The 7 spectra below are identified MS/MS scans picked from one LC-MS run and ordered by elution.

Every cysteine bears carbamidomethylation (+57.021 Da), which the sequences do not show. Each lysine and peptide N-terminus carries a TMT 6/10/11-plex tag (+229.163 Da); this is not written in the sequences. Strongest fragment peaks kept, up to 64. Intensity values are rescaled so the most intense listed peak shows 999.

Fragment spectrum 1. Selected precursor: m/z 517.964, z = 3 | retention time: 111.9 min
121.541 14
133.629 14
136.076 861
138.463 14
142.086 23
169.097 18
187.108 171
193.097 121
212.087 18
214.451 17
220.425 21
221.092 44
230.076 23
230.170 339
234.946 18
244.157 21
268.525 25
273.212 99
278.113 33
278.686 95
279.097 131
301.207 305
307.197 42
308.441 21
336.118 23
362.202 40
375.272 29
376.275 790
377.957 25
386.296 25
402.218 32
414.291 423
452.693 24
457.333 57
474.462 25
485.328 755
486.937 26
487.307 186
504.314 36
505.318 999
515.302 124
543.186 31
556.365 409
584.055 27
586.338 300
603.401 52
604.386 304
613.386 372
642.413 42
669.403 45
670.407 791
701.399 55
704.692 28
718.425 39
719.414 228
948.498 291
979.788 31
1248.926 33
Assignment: ALAAGGYDVEK
Certainty: very high
Calculated monoisotopic mass: 1550.8710 Da; Protein match: Histone H1.5 (H1-5, P16401); Protein's organism: Homo sapiens; Neutral mass: 1550.870 Da; Residues the ladder does not order: none
Peak labels:
121.541 14 ?
133.629 14 ?
136.076 861 immonium Y
138.463 14 ?
142.086 23 ?
169.097 18 ?
187.108 171 ?
193.097 121 GY-CO internal
212.087 18 ?
214.451 17 ?
220.425 21 ?
221.092 44 GY internal
230.076 23 ?
230.170 339 cleaved tag
234.946 18 ?
244.157 21 y2-H2O++
268.525 25 ?
273.212 99 a1
278.113 33 GGY internal
278.686 95 ?
279.097 131 YD internal
301.207 305 b1
307.197 42 ?
308.441 21 ?
336.118 23 GYD internal
362.202 40 ?
375.272 29 ?
376.275 790 y1
377.957 25 ?
386.296 25 a2
402.218 32 ?
414.291 423 b2
452.693 24 ?
457.333 57 a3
474.462 25 ?
485.328 755 b3
486.937 26 ?
487.307 186 y2-H2O
504.314 36 ?
505.318 999 y2
515.302 124 ?
543.186 31 ?
556.365 409 b4
584.055 27 ?
586.338 300 ?
603.401 52 ?
604.386 304 y3
613.386 372 b5
642.413 42 a6
669.403 45 ?
670.407 791 b6
701.399 55 y4-H2O
704.692 28 ?
718.425 39 ?
719.414 228 y4
948.498 291 b8
979.788 31 ?
1248.926 33 ?

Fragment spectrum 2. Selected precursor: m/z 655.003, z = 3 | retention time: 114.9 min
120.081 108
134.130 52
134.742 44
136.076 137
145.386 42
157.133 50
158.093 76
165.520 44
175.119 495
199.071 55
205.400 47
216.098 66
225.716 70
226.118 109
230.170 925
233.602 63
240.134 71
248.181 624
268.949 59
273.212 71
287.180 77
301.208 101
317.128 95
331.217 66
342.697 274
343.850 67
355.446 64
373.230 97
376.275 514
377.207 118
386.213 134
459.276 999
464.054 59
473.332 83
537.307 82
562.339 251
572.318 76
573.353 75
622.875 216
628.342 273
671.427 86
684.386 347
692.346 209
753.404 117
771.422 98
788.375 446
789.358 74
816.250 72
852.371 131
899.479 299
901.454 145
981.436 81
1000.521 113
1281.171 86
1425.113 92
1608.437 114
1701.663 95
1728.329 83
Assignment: TAGPQSQVLCGVVM[Oxidation]DR
Certainty: very high
Calculated monoisotopic mass: 1961.9866 Da; Protein match: Alpha-adducin (ADD1, P35611); Protein's organism: Homo sapiens; Neutral mass: 1961.987 Da; Residues the ladder does not order: A2-G3, P4-Q5, V8-L9, G11-D15
Peak labels:
120.081 108 ?
134.130 52 ?
134.742 44 ?
136.076 137 ?
145.386 42 ?
157.133 50 ?
158.093 76 y1-NH3
165.520 44 ?
175.119 495 y1
199.071 55 ?
205.400 47 ?
216.098 66 ?
225.716 70 ?
226.118 109 AGP internal
230.170 925 cleaved tag
233.602 63 ?
240.134 71 ?
248.181 624 ?
268.949 59 ?
273.212 71 ?
287.180 77 ?
301.208 101 ?
317.128 95 CGV internal
331.217 66 b1
342.697 274 ?
343.850 67 ?
355.446 64 ?
373.230 97 ?
376.275 514 ?
377.207 118 ?
386.213 134 ?
459.276 999 b3
464.054 59 ?
473.332 83 ?
537.307 82 ?
562.339 251 ?
572.318 76 ?
573.353 75 ?
622.875 216 ?
628.342 273 y6-CH4SO
671.427 86 ?
684.386 347 b5
692.346 209 y6
753.404 117 b6-H2O
771.422 98 b6
788.375 446 y7-CH4SO
789.358 74 ?
816.250 72 ?
852.371 131 y7
899.479 299 b7
901.454 145 y8-CH4SO
981.436 81 ?
1000.521 113 y9-CH4SO
1281.171 86 ?
1425.113 92 ?
1608.437 114 ?
1701.663 95 ?
1728.329 83 ?

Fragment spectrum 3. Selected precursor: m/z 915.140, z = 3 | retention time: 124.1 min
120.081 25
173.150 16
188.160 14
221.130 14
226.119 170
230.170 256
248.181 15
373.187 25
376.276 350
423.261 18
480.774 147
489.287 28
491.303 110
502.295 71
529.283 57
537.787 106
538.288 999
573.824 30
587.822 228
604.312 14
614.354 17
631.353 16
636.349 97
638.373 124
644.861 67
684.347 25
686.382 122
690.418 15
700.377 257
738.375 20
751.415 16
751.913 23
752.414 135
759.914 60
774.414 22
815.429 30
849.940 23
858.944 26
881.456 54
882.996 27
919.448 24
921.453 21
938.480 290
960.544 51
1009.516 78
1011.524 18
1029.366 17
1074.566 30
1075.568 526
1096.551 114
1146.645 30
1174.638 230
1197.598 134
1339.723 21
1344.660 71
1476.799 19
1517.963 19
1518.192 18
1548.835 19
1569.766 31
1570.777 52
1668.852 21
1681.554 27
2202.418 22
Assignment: EKEDDVPQFTSAGENFDK
Certainty: very high
Calculated monoisotopic mass: 2742.3957 Da; Protein match: Cytosol aminopeptidase (LAP3, P28838); Protein's organism: Homo sapiens; Neutral mass: 2742.398 Da; Residues the ladder does not order: E1-E3
Peak labels:
120.081 25 immonium F
173.150 16 ?
188.160 14 ?
221.130 14 ?
226.119 170 PQ internal
230.170 256 cleaved tag
248.181 15 ?
373.187 25 PQF internal
376.276 350 y1
423.261 18 b3++
480.774 147 b4++
489.287 28 ?
491.303 110 y2
502.295 71 ?
529.283 57 b5-H2O++
537.787 106 ?
538.288 999 b5++
573.824 30 ?
587.822 228 b6++
604.312 14 ?
614.354 17 ?
631.353 16 ?
636.349 97 b7++
638.373 124 y3
644.861 67 ?
684.347 25 ?
686.382 122 ?
690.418 15 ?
700.377 257 b8++
738.375 20 ?
751.415 16 ?
751.913 23 ?
752.414 135 y4
759.914 60 ?
774.414 22 ?
815.429 30 b10-H2O++
849.940 23 ?
858.944 26 b11-H2O++
881.456 54 y5
882.996 27 ?
919.448 24 ?
921.453 21 y6-NH3
938.480 290 y6
960.544 51 b4
1009.516 78 y7
1011.524 18 ?
1029.366 17 ?
1074.566 30 ?
1075.568 526 b5
1096.551 114 y8
1146.645 30 a6
1174.638 230 b6
1197.598 134 y9
1339.723 21 ?
1344.660 71 y10
1476.799 19 ?
1517.963 19 ?
1518.192 18 ?
1548.835 19 ?
1569.766 31 y12
1570.777 52 y12 13C
1668.852 21 y13
1681.554 27 ?
2202.418 22 ?

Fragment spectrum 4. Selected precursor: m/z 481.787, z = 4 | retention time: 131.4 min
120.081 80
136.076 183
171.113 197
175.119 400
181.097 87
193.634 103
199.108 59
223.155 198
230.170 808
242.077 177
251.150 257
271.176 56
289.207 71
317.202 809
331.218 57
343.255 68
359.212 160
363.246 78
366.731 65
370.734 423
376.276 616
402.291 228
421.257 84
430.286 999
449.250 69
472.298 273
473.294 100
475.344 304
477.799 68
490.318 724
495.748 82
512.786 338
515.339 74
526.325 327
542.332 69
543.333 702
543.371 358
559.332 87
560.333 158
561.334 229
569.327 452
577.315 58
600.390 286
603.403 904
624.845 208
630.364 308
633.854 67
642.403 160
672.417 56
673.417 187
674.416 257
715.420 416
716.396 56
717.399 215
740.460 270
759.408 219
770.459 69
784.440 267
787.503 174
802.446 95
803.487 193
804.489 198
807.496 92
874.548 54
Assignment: SLLGDSAPTLHLNK
Certainty: very high
Calculated monoisotopic mass: 1923.1195 Da; Protein match: Arf-GAP domain and FG repeat-containing protein 1 (AGFG1, P52594); Protein's organism: Homo sapiens; Neutral mass: 1923.119 Da; Residues the ladder does not order: T9-L10
Peak labels:
120.081 80 ?
136.076 183 ?
171.113 197 LG internal
175.119 400 ?
181.097 87 PT-H2O internal
193.634 103 ?
199.108 59 PT internal
223.155 198 LH-CO internal
230.170 808 cleaved tag
242.077 177 ?
251.150 257 LH internal
271.176 56 ?
289.207 71 a1
317.202 809 b1
331.218 57 ?
343.255 68 ?
359.212 160 ?
363.246 78 ?
366.731 65 ?
370.734 423 y4++
376.276 616 y1
402.291 228 a2
421.257 84 ?
430.286 999 b2
449.250 69 PTLH internal
472.298 273 ?
473.294 100 y2-NH3
475.344 304 ?
477.799 68 y6++
490.318 724 y2
495.748 82 ?
512.786 338 ?
515.339 74 ?
526.325 327 y7++
542.332 69 ?
543.333 702 ?
543.371 358 b3
559.332 87 ?
560.333 158 ?
561.334 229 ?
569.327 452 ?
577.315 58 ?
600.390 286 b4
603.403 904 y3
624.845 208 ?
630.364 308 ?
633.854 67 ?
642.403 160 ?
672.417 56 ?
673.417 187 ?
674.416 257 ?
715.420 416 b5
716.396 56 ?
717.399 215 ?
740.460 270 y4
759.408 219 ?
770.459 69 ?
784.440 267 b6-H2O
787.503 174 ?
802.446 95 b6
803.487 193 ?
804.489 198 ?
807.496 92 ?
874.548 54 ?

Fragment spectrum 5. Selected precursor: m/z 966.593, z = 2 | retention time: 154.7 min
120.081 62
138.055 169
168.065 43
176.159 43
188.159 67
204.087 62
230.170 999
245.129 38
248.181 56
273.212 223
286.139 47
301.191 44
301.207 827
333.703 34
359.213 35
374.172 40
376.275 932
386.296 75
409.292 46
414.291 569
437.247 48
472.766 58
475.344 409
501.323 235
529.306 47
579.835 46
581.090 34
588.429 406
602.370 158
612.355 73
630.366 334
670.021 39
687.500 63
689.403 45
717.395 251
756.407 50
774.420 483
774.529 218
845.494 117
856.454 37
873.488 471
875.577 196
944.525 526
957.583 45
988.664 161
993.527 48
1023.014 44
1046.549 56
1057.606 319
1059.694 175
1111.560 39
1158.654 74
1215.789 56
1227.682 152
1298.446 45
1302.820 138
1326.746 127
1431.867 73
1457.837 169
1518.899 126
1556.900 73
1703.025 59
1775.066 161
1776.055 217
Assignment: AISESGVALTSVLVK
Certainty: very high
Calculated monoisotopic mass: 1931.1709 Da; Neutral mass: 1931.171 Da; Residues the ladder does not order: none
Peak labels:
120.081 62 ?
138.055 169 ?
168.065 43 ?
176.159 43 ?
188.159 67 ?
204.087 62 ?
230.170 999 cleaved tag
245.129 38 ?
248.181 56 ?
273.212 223 a1
286.139 47 ?
301.191 44 ?
301.207 827 b1
333.703 34 ?
359.213 35 ?
374.172 40 ?
376.275 932 y1
386.296 75 a2
409.292 46 ?
414.291 569 b2
437.247 48 ?
472.766 58 ?
475.344 409 y2
501.323 235 b3
529.306 47 ?
579.835 46 ?
581.090 34 ?
588.429 406 y3
602.370 158 a4
612.355 73 b4-H2O
630.366 334 b4
670.021 39 ?
687.500 63 y4
689.403 45 a5
717.395 251 b5
756.407 50 b6-H2O
774.420 483 b6
774.529 218 y5
845.494 117 a7
856.454 37 ?
873.488 471 b7
875.577 196 y6
944.525 526 b8
957.583 45 precursor-H2O++
988.664 161 y7
993.527 48 ?
1023.014 44 ?
1046.549 56 ?
1057.606 319 b9
1059.694 175 y8
1111.560 39 ?
1158.654 74 b10
1215.789 56 y10
1227.682 152 b11-H2O
1298.446 45 ?
1302.820 138 y11
1326.746 127 b12-H2O
1431.867 73 y12
1457.837 169 b13
1518.899 126 y13
1556.900 73 b14
1703.025 59 ?
1775.066 161 ?
1776.055 217 ?

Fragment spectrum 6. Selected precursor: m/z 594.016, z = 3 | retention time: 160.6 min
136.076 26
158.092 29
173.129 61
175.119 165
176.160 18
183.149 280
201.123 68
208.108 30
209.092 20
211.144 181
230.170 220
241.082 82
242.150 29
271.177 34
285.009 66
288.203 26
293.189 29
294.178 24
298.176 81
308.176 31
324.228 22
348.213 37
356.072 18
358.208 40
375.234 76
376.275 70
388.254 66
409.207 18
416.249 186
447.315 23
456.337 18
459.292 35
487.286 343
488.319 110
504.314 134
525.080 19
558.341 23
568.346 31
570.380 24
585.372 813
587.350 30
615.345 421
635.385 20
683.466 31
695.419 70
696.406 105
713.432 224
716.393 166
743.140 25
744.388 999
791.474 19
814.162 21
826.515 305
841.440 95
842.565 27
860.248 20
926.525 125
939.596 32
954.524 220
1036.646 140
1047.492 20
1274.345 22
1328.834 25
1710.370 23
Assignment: WAQEPLLQPLSLR
Certainty: very high
Calculated monoisotopic mass: 1779.0246 Da; Protein match: UPF0764 protein C16orf89 (C16orf89, Q6UX73); Protein's organism: Homo sapiens; Neutral mass: 1779.026 Da; Residues the ladder does not order: none
Peak labels:
136.076 26 ?
158.092 29 y1-NH3
173.129 61 LS-CO internal
175.119 165 y1
176.160 18 ?
183.149 280 PL-CO internal
201.123 68 LS internal
208.108 30 ?
209.092 20 ?
211.144 181 PL internal
230.170 220 cleaved tag
241.082 82 ?
242.150 29 LQ internal
271.177 34 y2-NH3
285.009 66 ?
288.203 26 y2
293.189 29 y5++
294.178 24 ?
298.176 81 PLS internal
308.176 31 ?
324.228 22 PLL internal
348.213 37 y6-H2O++
356.072 18 ?
358.208 40 y3-NH3
375.234 76 y3
376.275 70 ?
388.254 66 a1
409.207 18 ?
416.249 186 b1
447.315 23 ?
456.337 18 ?
459.292 35 a2
487.286 343 b2
488.319 110 y4
504.314 134 ?
525.080 19 ?
558.341 23 ?
568.346 31 y5-NH3
570.380 24 ?
585.372 813 y5
587.350 30 a3
615.345 421 b3
635.385 20 ?
683.466 31 ?
695.419 70 y6-H2O
696.406 105 y6-NH3
713.432 224 y6
716.393 166 a4
743.140 25 ?
744.388 999 b4
791.474 19 ?
814.162 21 ?
826.515 305 y7
841.440 95 b5
842.565 27 ?
860.248 20 ?
926.525 125 a6
939.596 32 y8
954.524 220 b6
1036.646 140 y9
1047.492 20 ?
1274.345 22 ?
1328.834 25 ?
1710.370 23 ?

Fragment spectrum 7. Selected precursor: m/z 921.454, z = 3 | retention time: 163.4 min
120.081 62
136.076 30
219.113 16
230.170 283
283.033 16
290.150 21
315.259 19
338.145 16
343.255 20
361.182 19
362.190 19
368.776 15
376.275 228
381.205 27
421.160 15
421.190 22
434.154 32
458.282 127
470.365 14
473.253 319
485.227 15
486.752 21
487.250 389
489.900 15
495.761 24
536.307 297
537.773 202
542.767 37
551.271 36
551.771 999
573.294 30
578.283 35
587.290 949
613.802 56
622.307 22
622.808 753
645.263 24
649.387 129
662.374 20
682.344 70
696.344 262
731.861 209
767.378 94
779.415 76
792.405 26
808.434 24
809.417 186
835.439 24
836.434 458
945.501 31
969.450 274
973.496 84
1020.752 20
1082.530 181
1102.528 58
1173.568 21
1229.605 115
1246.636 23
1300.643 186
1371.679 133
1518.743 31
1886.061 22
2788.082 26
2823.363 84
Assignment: IDYGTGHEAAFAAFLCCLCK
Certainty: very high
Calculated monoisotopic mass: 2761.3432 Da; Protein match: Serine/threonine-protein phosphatase 2A activator (PTPA, Q15257); Protein's organism: Homo sapiens; Neutral mass: 2761.340 Da; Residues the ladder does not order: Y3-T5
Peak labels:
120.081 62 immonium F
136.076 30 immonium Y
219.113 16 AF internal
230.170 283 cleaved tag
283.033 16 ?
290.150 21 AAF internal
315.259 19 a1
338.145 16 HEA internal
343.255 20 b1
361.182 19 ?
362.190 19 ?
368.776 15 ?
376.275 228 y1
381.205 27 ?
421.160 15 ?
421.190 22 FLC internal
434.154 32 LCC internal
458.282 127 b2
470.365 14 ?
473.253 319 ?
485.227 15 y5++
486.752 21 ?
487.250 389 b7++
489.900 15 ?
495.761 24 ?
536.307 297 y2
537.773 202 ?
542.767 37 b8-H2O++
551.271 36 ?
551.771 999 b8++
573.294 30 ?
578.283 35 b9-H2O++
587.290 949 b9++
613.802 56 b10-H2O++
622.307 22 ?
622.808 753 b10++
645.263 24 ?
649.387 129 y3
662.374 20 ?
682.344 70 ?
696.344 262 b11++
731.861 209 b12++
767.378 94 b13++
779.415 76 b5
792.405 26 ?
808.434 24 a6
809.417 186 y4
835.439 24 ?
836.434 458 b6
945.501 31 a7
969.450 274 y5
973.496 84 b7
1020.752 20 ?
1082.530 181 y6
1102.528 58 b8
1173.568 21 b9
1229.605 115 y7
1246.636 23 ?
1300.643 186 y8
1371.679 133 y9
1518.743 31 y10
1886.061 22 ?
2788.082 26 ?
2823.363 84 ?

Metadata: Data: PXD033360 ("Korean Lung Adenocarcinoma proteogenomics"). This sample is of Homo sapiens origin. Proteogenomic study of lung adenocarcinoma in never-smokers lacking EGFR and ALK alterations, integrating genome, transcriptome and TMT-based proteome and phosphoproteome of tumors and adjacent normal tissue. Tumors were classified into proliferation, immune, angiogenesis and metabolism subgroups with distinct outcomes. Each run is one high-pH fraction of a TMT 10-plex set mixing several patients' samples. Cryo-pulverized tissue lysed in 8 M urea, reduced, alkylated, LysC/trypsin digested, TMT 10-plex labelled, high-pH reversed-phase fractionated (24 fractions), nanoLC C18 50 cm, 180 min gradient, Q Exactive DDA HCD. The protein sample was treated with trypsin for digestion. MS/MS on Q Exactive, fragmentation by HCD.